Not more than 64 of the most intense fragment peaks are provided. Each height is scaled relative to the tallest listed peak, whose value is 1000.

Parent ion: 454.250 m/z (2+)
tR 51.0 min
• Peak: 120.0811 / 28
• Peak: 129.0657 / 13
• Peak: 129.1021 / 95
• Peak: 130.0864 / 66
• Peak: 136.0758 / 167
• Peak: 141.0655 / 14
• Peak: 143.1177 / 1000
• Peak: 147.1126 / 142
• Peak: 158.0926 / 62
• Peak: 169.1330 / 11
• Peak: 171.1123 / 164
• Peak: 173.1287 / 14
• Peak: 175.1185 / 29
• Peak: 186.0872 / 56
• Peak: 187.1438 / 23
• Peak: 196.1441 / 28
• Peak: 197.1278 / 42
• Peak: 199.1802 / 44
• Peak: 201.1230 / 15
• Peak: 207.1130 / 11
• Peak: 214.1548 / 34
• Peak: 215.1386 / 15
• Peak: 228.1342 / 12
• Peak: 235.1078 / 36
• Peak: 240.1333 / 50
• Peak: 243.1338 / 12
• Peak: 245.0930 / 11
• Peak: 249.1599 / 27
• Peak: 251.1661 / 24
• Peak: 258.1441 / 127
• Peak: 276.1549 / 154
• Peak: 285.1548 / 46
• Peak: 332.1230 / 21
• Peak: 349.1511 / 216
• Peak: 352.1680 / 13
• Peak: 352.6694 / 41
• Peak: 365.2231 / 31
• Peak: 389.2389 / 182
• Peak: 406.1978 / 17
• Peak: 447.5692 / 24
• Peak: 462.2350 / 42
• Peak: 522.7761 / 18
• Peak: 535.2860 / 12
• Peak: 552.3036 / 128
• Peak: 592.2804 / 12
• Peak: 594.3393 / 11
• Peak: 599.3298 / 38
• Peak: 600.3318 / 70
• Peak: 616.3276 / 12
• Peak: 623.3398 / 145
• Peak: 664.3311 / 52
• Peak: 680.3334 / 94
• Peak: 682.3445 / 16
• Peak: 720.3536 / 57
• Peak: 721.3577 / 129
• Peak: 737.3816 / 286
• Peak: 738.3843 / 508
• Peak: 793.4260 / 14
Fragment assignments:
  147.11 y1
  276.15 y2
  389.24 y3
  552.30 y4
  623.34 y5
  737.38 y6
  171.11 b2
  285.15 b3
  129.10 y1-H2O
  130.09 y1-NH3
  258.14 y2-H2O
  720.35 y6-NH3
  143.12 a2
  158.09 NA-CO internal
  186.09 NA internal
  207.11 AY-CO internal
  215.14 LE-CO internal
  228.13 LN internal
  235.11 AY internal
  243.13 LE internal
  349.15 NAY internal
  406.20 YLE internal
  462.24 LNAY internal
  136.08 imm Y
Best hit: GLNAYLEK (prob. 90%)
Mods: none | Chemical formula: C41H66N10O13 | Monoisotopic mass: 906.4811 Da | Intensity explained: 68% | Bond coverage: 6 of 7 | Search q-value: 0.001 | Protein: Dynein axonemal heavy chain 7 (Dhc36C, A0A6H2EJG3) | Residues: 1045-1052 | Precursor neutral mass: 906.485 Da

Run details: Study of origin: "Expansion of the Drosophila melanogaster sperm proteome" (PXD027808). The sample was prepared from Drosophila melanogaster. Sample details: strain: w1118; material: sperm from seminal vesicles; time: 7 days old; medium: cornmeal medium. The protease here was trypsin. The spectra were recorded on Q Exactive.